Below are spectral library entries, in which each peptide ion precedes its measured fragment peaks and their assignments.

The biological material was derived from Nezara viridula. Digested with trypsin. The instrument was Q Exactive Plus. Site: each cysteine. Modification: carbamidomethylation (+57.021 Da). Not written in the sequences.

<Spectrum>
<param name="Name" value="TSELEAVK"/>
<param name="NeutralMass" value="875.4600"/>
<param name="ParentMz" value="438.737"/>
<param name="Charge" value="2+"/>
<moz>67.378 70.066 72.081 74.061 84.045 84.081 86.097 87.056 88.040 98.060 101.071 102.055 110.071 116.071 117.066 120.081 127.086 129.102 130.086 131.118 133.061 136.076 143.081 143.118 145.061 147.113 161.092 171.076 173.128 175.119 183.113 186.087 189.087 201.123 202.082 217.081 233.164 234.107 246.181 261.157 273.154 300.118 317.217 331.161 407.717 417.260 429.732 446.259 467.253 470.271 499.247 556.278 559.344 575.314 598.294 602.313 615.317 635.349 642.371 670.373 688.387 731.396 763.382 775.419</moz>
<ab>46 138 255 480 143 143 999 70 32 31 88 86 83 68 39 252 33 301 105 53 145 52 71 49 103 209 337 82 321 60 49 53 214 114 82 70 81 32 60 67 51 48 75 44 78 46 32 78 41 32 36 39 177 196 36 51 61 39 39 43 205 30 41 122</ab>
<assignment>"" "" "immonium V" "a1" "immonium E-18" "immonium K-17" "immonium L/I" "" "" "" "" "immonium E" "" "" "" "" "" "y1-18" "y1-17" "" "" "" "" "" "" "y1" "a2" "b2-18" "" "" "" "" "b2" "" "" "SE internal" "" "" "y2" "" "" "b3-18" "y3" "" "" "" "prec-18(2+)" "y4" "" "" "" "" "y5" "" "" "" "" "" "" "y6-18" "y6" "" "" "y7"</assignment>
</Spectrum>
Assignment confidence: 0.99

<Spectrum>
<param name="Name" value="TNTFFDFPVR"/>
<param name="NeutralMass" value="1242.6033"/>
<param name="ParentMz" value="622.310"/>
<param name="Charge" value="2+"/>
<moz>86.097 89.060 97.393 110.072 113.035 114.393 120.081 129.066 129.102 130.086 133.085 136.076 147.112 171.076 173.128 175.119 181.061 183.149 188.103 199.071 201.123 203.119 211.143 215.139 216.097 221.128 231.113 236.110 263.102 263.139 271.140 299.135 317.145 354.214 371.239 375.164 418.205 419.193 446.203 502.298 505.756 518.309 562.778 563.278 605.303 633.335 780.403 793.455 906.540 927.469 1003.575 1028.517 1069.977</moz>
<ab>404 81 47 48 60 45 420 146 57 43 72 193 82 59 82 323 49 197 80 59 68 48 58 128 796 157 73 46 42 73 45 286 311 75 431 48 49 75 48 355 146 999 45 60 49 476 942 348 146 634 188 519 52</ab>
<assignment>"" "" "" "" "" "" "immonium F" "" "" "" "" "" "" "" "" "y1" "" "" "a2" "b2-17" "" "" "" "" "b2" "" "" "" "FD internal" "" "" "b3-18" "b3" "y3-17" "y3" "" "" "" "b4-18" "" "y8-18(2+)" "y4" "y9-18(2+)" "y9-18(2+)+i" "" "y5" "y6" "" "" "y7" "" "y8" ""</assignment>
</Spectrum>
Assignment confidence: 0.99